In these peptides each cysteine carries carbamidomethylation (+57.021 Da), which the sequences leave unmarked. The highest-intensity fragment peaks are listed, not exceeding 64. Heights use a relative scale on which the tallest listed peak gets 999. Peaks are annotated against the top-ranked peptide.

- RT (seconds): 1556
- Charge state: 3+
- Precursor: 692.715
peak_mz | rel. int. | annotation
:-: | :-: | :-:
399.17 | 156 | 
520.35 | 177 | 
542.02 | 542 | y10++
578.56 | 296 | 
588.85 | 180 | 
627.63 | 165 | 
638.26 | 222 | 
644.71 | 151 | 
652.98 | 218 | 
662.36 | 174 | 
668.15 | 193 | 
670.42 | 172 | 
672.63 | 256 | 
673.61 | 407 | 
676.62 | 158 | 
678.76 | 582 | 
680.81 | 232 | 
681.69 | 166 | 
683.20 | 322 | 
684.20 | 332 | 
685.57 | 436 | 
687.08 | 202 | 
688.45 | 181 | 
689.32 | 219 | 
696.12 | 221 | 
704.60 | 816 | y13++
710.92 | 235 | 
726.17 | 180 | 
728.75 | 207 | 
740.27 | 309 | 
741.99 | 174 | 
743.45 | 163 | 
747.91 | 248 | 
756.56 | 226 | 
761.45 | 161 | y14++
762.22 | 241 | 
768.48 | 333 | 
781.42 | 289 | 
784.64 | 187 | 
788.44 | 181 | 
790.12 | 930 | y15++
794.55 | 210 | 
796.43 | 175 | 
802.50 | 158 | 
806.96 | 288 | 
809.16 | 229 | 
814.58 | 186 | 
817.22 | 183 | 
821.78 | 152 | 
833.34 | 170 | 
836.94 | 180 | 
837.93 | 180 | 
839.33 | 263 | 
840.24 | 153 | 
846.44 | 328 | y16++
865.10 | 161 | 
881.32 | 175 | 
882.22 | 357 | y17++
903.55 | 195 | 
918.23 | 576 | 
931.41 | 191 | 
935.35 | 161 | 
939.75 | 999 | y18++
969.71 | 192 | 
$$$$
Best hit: VVDALGNPIDGK(carb)GPIANARR
Est. probability: 0.80
Observed mass: 2075.123 Da

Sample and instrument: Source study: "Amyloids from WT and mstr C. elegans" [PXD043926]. Taxon: Caenorhabditis elegans. Experimental condition: strain: N2; genotype: wild type; material: whole worms; time: young adult; extract: amyloid enrichment (water-recovered, NaCl-precipitated insoluble fraction). Peptides were generated by digestion with trypsin. MS2 spectra: HCD, acquired on Orbitrap Fusion Lumos. Fragment m/z values are accurate only to about 0.5.